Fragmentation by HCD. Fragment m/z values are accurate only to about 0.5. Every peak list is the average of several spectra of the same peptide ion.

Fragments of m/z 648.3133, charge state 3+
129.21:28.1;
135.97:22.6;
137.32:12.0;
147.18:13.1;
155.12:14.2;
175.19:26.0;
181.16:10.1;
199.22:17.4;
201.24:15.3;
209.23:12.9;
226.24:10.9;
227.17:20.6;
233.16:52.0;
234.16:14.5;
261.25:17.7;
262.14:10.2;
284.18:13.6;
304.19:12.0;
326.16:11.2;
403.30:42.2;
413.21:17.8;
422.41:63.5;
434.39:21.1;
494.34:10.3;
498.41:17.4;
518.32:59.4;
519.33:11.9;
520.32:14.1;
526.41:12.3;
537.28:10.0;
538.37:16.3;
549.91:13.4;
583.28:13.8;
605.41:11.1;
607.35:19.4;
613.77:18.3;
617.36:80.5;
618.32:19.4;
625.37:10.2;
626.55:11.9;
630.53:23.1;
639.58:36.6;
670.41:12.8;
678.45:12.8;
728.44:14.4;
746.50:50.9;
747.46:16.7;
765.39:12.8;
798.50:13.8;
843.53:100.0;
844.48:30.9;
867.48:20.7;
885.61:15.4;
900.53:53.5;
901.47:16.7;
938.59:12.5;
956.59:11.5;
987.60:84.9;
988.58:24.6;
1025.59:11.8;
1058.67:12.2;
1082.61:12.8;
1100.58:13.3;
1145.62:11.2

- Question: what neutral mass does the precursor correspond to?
  1941.918 Da, where the mass equals 3 times (m/z − 1.00728).

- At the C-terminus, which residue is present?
  R (arginine).

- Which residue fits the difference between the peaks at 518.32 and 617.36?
  Difference 99.04, in line with valine (V) (residue mass 99.07).

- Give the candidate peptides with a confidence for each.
  FIAGHGSQSASGPEVDVER, probability 0.99

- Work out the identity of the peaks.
  175.19 y1, 233.16 a2, 261.25 b2, 304.19 y2, 403.30 y3, 422.41 y7^2, 434.39 b9-H2O^2, 494.34 y9^2, 498.41 a5, 518.32 y4, 519.33 y4 isotope, 526.41 b5, 617.36 y5, 618.32 y5 isotope, 670.41 b7, 728.44 y6-H2O, 746.50 y6, 747.46 y6 isotope, 798.50 b8, 843.53 y7, 844.48 y7 isotope, 867.48 b9-H2O, 900.53 y8, 901.47 y8 isotope, 956.59 b10, 987.60 y9, 988.58 y9 isotope, 1025.59 b11-H2O, 1058.67 y10, 1082.61 b12-H2O, 1100.58 b12, 1145.62 y11

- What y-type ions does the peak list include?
  y1, y2, y3, y4, y5, y6, y7, y8, y9, y10 and y11.